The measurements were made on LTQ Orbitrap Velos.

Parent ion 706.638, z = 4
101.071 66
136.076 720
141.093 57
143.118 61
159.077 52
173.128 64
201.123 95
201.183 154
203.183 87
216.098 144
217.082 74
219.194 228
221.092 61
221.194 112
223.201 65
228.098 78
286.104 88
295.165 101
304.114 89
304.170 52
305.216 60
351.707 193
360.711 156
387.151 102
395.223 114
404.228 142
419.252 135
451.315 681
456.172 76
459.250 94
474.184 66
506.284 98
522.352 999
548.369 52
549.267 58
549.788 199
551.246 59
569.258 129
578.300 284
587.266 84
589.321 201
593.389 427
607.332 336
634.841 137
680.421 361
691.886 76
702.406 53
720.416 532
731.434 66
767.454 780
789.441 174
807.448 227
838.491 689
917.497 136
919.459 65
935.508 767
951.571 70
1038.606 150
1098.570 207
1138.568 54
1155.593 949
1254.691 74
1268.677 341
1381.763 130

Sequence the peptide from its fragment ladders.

The precursor ion at m/z 706.638 carries charge 4+, so its neutral mass is 2822.523 Da.

y series, C-terminal end first, starting from the mass of water plus a proton (19.018):
y1 451.315: +432.297 = K(+304.21)
y2 522.352: +71.037 = A
y3 593.389: +71.037 = A
y4 680.421: +87.032 = S
y5 767.454: +87.033 = S
y6 838.491: +71.037 = A
y7 951.571: +113.080 = L/I
y8 1038.606: +87.035 = S
y10 1254.691: +216.085 = possibly D + T, or E + S
Remaining mass between the last y ion and MH+: 1568.84 = a gap, left open

b ladder from the N-terminus, baseline proton = 1.007:
b1 419.252: +418.245 = N with the terminal +304.21
b2 506.284: +87.032 = S
b3 607.332: +101.048 = T
b4 720.416: +113.084 = L/I
b5 807.448: +87.032 = S
b6 935.508: +128.060 = Q
b7 1098.570: +163.062 = Y
b8 1155.593: +57.023 = G
b9 1268.677: +113.084 = L/I
b10 1381.763: +113.086 = L/I

The complement of y 1254.691 lies 188.08 from b 1381.763: possibly S + T

These singly charged ions give only part of the sequence: [iTRAQ8plex]-NSTLSQYGLL<gap 188.08><gap 216.085>SLASSAAK[iTRAQ8plex]. Mass does not tell L from I, so L stands for either.

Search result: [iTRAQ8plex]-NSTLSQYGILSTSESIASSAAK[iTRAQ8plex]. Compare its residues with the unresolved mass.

188.08: ST, 188.080 by calculation
216.085: SE, 216.075 by calculation
Total: 2822.512 Da calculated, 2822.523 Da from the precursor.

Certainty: 0.99
Fragment assignments:
451.32: y1
522.35: y2
593.39: y3
680.42: y4
767.45: y5
838.49: y6
951.57: y7
1038.61: y8
1254.69: y10
419.25: b1
506.28: b2
607.33: b3
720.42: b4
807.45: b5
935.51: b6
1098.57: b7
1155.59: b8
1268.68: b9
1381.76: b10
589.32: b3-18
789.44: b5-18
917.50: b6-18
1138.57: b8-17
159.08: int(AS)
173.13: int(LS-28)
201.12: int(LS)
216.10: int(SQ)
217.08: int(SE)
221.09: int(YG)
286.10: int(SES-18)
304.11: int(SES)
101.07: imm Q
136.08: imm Y
305.22: cleaved tag